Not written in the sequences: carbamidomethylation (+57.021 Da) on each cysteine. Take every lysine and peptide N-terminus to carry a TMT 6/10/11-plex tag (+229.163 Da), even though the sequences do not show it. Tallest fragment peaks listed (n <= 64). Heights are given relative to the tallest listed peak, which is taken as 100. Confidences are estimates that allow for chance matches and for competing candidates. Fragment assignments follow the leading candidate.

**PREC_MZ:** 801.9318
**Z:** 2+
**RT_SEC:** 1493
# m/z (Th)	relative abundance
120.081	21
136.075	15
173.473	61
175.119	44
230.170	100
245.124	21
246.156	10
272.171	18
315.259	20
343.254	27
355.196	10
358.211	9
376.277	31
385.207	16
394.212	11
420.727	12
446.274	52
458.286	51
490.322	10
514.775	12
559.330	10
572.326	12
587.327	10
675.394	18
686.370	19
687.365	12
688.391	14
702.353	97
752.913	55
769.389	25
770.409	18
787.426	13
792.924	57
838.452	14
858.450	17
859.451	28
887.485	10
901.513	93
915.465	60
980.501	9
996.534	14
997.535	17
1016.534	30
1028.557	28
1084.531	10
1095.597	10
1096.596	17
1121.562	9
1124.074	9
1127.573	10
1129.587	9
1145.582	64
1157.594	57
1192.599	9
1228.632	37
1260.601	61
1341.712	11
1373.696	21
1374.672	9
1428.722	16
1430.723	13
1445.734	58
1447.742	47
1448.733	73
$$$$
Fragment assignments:
- 175.12: y1
- 446.27: y4
- 688.39: y6
- 901.51: y8
- 1016.53: y9
- 1145.58: y10
- 1260.60: y11
- 343.25: b1
- 458.29: b2
- 587.33: b3
- 702.35: b4
- 915.47: b6
- 1028.56: b7
- 1157.59: b8
- 1228.63: b9
- 1341.71: b10
- 1428.72: b11
- 245.12: y2-NH3
- 358.21: y3-NH3
- 1127.57: y10-H2O
- 315.26: a1
- 559.33: a3
- 792.92: precursor-H2O^2+
- 230.17: whole tag
Sequence: LDEDVNLEAISR, 0.99
Mods: only the fixed ones
Elemental formula: C65[13C]4H116N17[15N]O25
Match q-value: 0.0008
From protein: Uncharacterized protein (CHLRE_06g269950v5, A8HW56)
Species: Chlamydomonas reinhardtii

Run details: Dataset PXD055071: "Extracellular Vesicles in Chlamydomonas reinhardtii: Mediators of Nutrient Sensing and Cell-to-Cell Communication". The sample originates from Chlamydomonas reinhardtii. Recorded for this sample: material: extracellular vesicles from culture medium. The enzyme used for digestion was trypsin. Instrument used: Orbitrap Fusion. Fragmentation used: HCD.